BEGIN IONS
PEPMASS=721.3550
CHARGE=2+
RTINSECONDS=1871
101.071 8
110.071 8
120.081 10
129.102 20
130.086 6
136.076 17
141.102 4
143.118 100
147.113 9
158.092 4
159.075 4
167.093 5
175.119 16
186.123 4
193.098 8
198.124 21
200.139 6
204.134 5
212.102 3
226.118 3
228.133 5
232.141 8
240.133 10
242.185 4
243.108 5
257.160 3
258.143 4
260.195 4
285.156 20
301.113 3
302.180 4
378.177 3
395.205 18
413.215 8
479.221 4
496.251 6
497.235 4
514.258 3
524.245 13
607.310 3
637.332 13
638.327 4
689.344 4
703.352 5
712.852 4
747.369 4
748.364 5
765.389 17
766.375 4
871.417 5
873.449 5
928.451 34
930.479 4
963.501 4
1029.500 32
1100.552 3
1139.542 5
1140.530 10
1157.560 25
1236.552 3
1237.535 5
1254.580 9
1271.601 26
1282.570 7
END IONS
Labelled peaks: 175.119 = y1 +R, 232.141 = y2 +G, 395.205 = y3 +Y, 524.245 = y4 +E, 637.332 = y5 +L, 765.389 = y6 +Q, 928.451 = y7 +Y, 1029.500 = y8 +T, 1157.560 = y9 +Q, 1271.601 = y10 +N, 285.156 = b2 +[+57.0215]-IN, 413.215 = b3 +Q, 514.258 = b4 +T, 158.092 = y1-NH3, 378.177 = y3-NH3, 748.364 = y6-NH3, 1139.542 = y9-H2O, 1140.530 = y9-NH3, 1254.580 = y10-NH3, 496.251 = b4-H2O, 497.235 = b4-NH3, 143.118 = a1, 257.160 = a2, 243.108 = internal NQ, 101.071 = imm Q, 136.076 = imm Y
Peptide call: [+57.0215]-INQTYQLEYGR
Confidence: 80%
Alternatives: none in contention

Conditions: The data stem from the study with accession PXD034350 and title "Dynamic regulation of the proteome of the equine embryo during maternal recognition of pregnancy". Origin (species): Equus caballus. Sample conditions: material: embryo (conceptus). Cleavage enzyme: trypsin. Spectra from Q Exactive HF, fragmentation method HCD.